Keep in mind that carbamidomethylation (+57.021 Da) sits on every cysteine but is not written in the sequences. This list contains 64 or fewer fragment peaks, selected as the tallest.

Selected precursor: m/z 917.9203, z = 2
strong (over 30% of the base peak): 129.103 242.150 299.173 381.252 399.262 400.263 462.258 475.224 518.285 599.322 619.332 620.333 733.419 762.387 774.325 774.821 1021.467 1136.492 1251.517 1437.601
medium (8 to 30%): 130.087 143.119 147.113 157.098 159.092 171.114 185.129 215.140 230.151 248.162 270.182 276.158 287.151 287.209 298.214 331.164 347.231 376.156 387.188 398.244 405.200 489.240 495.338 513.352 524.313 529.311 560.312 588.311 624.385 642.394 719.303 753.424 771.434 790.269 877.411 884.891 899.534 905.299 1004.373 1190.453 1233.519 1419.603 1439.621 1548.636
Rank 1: VGIQWDDGSDYHDVTK, 0.99
Chemical formula: C80H115N21O29; Calculated monoisotopic mass: 1833.8170 Da; Error: +5.0 ppm; Explained intensity: 52%; Stretches of unproven order: V1-G2, G8-S9
Explained peaks: 1251.517 (y11), 1437.601 (y12), 1021.467 (y9), 762.387 (y6), 1136.492 (y10), 774.821 (y13-NH3 2+), 599.322 (y5), 774.325 (y13-H2O 2+), 242.150 (int IQ), 462.258 (y4), 129.103 (a2), 299.173 (int GIQ), 270.182 (b3), 248.162 (y2), 147.113 (y1), 398.244 (b4), 1548.636 (y13-NH3), 171.114 (int GI), 877.411 (y7), 347.231 (y3), 143.119 (int GI-CO), 157.098 (b2), 159.092 (Imm-W), 1233.519 (y11-H2O), 230.151 (y2-H2O), 719.303 (y12 2+), 130.087 (y1-NH3)

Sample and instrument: Species: Arabidopsis thaliana. Sample conditions: strain: Col-0; genotype: wild type; material: seedlings (cotyledons); treatment: lincomycin; time: 6 days after sowing; extract: soluble protein fraction. The digestion used trypsin. The data come from Q Exactive.